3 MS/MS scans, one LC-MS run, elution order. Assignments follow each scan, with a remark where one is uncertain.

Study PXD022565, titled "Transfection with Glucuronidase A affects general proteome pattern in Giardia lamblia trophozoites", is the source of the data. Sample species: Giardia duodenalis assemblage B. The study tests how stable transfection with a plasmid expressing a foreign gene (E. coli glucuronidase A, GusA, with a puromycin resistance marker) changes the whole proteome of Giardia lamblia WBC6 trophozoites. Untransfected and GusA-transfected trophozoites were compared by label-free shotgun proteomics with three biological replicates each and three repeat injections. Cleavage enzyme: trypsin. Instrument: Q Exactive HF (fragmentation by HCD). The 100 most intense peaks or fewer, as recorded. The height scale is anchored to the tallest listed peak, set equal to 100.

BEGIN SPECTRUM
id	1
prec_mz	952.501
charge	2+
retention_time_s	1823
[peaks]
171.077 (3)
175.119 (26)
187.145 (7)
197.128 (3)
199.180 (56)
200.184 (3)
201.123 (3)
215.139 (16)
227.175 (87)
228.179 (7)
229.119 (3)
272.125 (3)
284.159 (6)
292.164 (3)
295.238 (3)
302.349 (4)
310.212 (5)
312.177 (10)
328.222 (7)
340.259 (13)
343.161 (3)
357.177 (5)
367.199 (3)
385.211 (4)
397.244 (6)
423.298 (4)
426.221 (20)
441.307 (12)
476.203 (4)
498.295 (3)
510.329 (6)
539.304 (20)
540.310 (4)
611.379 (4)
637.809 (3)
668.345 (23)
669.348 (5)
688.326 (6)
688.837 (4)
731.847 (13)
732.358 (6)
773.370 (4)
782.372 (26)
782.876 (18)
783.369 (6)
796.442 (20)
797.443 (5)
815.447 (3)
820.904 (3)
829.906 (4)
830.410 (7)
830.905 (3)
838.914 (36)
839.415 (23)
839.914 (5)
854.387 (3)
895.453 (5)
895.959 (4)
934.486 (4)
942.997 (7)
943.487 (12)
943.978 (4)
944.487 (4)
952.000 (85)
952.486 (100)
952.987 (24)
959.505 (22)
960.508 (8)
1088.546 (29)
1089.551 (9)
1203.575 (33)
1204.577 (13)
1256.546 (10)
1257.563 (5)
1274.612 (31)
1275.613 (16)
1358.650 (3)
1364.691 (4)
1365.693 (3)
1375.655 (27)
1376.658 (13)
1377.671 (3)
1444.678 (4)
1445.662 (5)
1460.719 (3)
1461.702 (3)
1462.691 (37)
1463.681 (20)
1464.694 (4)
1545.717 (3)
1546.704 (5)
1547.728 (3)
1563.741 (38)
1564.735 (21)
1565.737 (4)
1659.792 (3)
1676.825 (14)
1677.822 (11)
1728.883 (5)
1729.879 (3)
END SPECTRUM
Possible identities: {"LIITSTADEYKEINHR selected as M+1": "favoured", "LLITSTADEYKEINHR selected as M+1": "outside chance"}
These differ only by I and L, which have the same mass.
What each peak is, assuming the first:
- y1+, 175.119
- internal IT-CO, 187.145
- internal IT-H2O, 197.128
- a2+, 199.180
- a2+ isotope, 200.184
- internal IT, 215.139
- b2+, 227.175
- b2+ isotope, 228.179
- internal YK, 292.164
- internal IIT-H2O, 310.212
- y2+, 312.177
- internal IIT, 328.222
- b3+, 340.259
- internal EIN, 357.177
- b4-H2O+, 423.298
- y3+, 426.221
- b4+, 441.307
- b5-H2O+, 510.329
- y4+, 539.304
- y4+ isotope, 540.310
- b6-H2O+, 611.379
- y10++, 637.809
- y5+, 668.345
- y5+ isotope, 669.348
- y11++, 688.326
- y12++, 731.847
- y13-H2O++, 773.370
- y13++, 782.372
- y13++ isotope, 782.876
- y6+, 796.442
- y6+ isotope, 797.443
- b8+, 815.447
- y14-H2O++, 829.906
- y14-H2O++ isotope, 830.410
- y14-H2O++ 2nd isotope, 830.905
- y14++, 838.914
- y14++ isotope, 839.415
- y14++ 2nd isotope, 839.914
- y15++, 895.453
- y15++ isotope, 895.959
- precursor-H2O++, 942.997
- precursor-NH3++, 943.487
- precursor++, 952.000
- y7+, 959.505
- y7+ isotope, 960.508
- y8+, 1088.546
- y8+ isotope, 1089.551
- y9+, 1203.575
- y9+ isotope, 1204.577
- y10+, 1274.612
- y10+ isotope, 1275.613
- b12+, 1364.691
- b12+ isotope, 1365.693
- y11+, 1375.655
- y11+ isotope, 1376.658
- y11+ 2nd isotope, 1377.671
- y12-H2O+, 1444.678
- y12-NH3+, 1445.662
- y12+, 1462.691
- y13-H2O+, 1545.717
- y13-NH3+, 1546.704
- y13+, 1563.741
- y13+ isotope, 1564.735
- y13+ 2nd isotope, 1565.737
- y14-NH3+, 1659.792
- y14+, 1676.825
- y14+ isotope, 1677.822
- b15+, 1728.883
- b15+ isotope, 1729.879

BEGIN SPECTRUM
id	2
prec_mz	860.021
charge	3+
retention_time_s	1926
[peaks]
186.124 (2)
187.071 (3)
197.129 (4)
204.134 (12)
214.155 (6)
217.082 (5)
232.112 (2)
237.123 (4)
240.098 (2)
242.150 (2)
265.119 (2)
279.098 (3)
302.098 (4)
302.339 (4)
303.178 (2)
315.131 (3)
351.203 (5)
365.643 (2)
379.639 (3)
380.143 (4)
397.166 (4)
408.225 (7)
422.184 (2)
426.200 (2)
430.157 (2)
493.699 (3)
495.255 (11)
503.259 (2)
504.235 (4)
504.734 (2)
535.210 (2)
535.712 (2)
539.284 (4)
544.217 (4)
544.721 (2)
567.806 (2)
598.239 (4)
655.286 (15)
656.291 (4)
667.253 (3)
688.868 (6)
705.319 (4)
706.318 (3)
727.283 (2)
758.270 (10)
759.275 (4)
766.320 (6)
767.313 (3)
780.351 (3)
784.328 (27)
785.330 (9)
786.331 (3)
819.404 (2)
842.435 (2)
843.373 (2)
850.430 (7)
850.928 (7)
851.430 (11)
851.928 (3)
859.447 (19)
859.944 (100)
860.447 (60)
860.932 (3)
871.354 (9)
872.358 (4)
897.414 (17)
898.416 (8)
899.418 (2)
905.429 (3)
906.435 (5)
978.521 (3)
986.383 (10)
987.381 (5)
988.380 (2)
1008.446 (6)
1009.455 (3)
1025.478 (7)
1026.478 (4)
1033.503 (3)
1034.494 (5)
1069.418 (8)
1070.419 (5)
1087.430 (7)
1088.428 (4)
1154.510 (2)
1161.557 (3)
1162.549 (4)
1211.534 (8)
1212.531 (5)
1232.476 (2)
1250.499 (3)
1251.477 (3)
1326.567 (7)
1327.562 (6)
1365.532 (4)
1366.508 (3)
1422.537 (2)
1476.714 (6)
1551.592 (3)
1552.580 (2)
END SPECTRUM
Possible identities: {"C[Carbamidomethyl]VHSNC[Carbamidomethyl]IDTYDGEQIEC[Carbamidomethyl]SGFGK selected as M+2": "secure"}
Backbone bonds with an ion: 17 of 21
What each peak is:
- y2-H2O+, 186.124
- internal GE, 187.071
- y2+, 204.134
- internal QI-CO, 214.155
- internal DT, 217.082
- a2+, 232.112
- internal TY-CO, 237.123
- internal QI, 242.150
- internal TY, 265.119
- internal YD, 279.098
- internal DGE, 302.098
- internal GEQ, 315.131
- y3+, 351.203
- b6++, 379.639
- internal DTY, 380.143
- b3+, 397.166
- y4+, 408.225
- internal DGEQ, 430.157
- b8++, 493.699
- y5+, 495.255
- y9-H2O++, 504.235
- y9-H2O++ isotope, 504.734
- b9-H2O++, 535.210
- b9-H2O++ isotope, 535.712
- b9++, 544.217
- b9++ isotope, 544.721
- b5+, 598.239
- y6+, 655.286
- y6+ isotope, 656.291
- b6+, 758.270
- b6+ isotope, 759.275
- y7-H2O+, 766.320
- y7-NH3+, 767.313
- y7+, 784.328
- y7+ isotope, 785.330
- y7+ 2nd isotope, 786.331
- b7+, 871.354
- b7+ isotope, 872.358
- y8+, 897.414
- y8+ isotope, 898.416
- y8+ 2nd isotope, 899.418
- b8+, 986.383
- b8+ isotope, 987.381
- b8+ 2nd isotope, 988.380
- y9-NH3+, 1008.446
- y9-NH3+ isotope, 1009.455
- y9+, 1025.478
- y9+ isotope, 1026.478
- b9-H2O+, 1069.418
- b9-H2O+ isotope, 1070.419
- b9+, 1087.430
- b9+ isotope, 1088.428
- y10+, 1154.510
- y11+, 1211.534
- y11+ isotope, 1212.531
- b10-H2O+, 1232.476
- b10+, 1250.499
- y12+, 1326.567
- y12+ isotope, 1327.562
- b11+, 1365.532
- b12+, 1422.537
- b13+, 1551.592

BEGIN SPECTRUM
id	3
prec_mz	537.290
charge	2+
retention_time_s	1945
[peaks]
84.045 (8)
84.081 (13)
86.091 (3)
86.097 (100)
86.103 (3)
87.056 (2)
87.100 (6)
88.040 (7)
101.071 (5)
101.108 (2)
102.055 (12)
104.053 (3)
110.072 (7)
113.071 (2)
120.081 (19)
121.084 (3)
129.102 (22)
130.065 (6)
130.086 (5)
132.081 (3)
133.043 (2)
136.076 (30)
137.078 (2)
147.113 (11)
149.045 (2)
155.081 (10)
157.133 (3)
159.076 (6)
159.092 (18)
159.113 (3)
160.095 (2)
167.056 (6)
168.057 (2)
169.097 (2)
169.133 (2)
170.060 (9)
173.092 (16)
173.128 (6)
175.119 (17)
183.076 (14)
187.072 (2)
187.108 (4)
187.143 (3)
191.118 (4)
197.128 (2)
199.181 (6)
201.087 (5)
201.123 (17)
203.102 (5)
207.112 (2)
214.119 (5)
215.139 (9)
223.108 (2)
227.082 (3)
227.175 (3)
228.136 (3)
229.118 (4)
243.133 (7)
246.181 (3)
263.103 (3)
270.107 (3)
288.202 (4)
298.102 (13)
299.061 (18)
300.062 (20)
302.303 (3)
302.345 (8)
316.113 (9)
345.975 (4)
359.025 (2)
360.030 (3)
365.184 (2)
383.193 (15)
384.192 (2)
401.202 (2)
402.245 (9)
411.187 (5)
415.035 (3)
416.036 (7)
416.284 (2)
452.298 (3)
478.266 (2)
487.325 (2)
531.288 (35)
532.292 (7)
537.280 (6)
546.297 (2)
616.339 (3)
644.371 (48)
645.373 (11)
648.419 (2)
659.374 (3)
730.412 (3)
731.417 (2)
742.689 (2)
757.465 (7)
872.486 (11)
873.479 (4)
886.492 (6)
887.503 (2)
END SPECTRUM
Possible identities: {"EADIIENLR selected as M+1": "secure"}
Backbone bonds with an ion: 7 of 8
What each peak is:
- immonium E-H2O, 84.045
- immonium L/I, 86.097
- immonium N, 87.056
- immonium L/I isotope, 87.100
- immonium D, 88.040
- a1+, 102.055
- internal AD-CO, 159.076
- a2+, 173.092
- y1+, 175.119
- b2-H2O+, 183.076
- internal AD, 187.072
- internal II-CO, 199.181
- b2+, 201.087
- internal DI-CO, 201.123
- internal IE-CO, 215.139
- internal II, 227.175
- internal NL, 228.136
- internal DI, 229.118
- internal IE, 243.133
- y2+, 288.202
- b3-H2O+, 298.102
- b3+, 316.113
- y3+, 402.245
- b4-H2O+, 411.187
- y4+, 531.288
- y4+ isotope, 532.292
- y5+, 644.371
- y5+ isotope, 645.373
- y7+, 872.486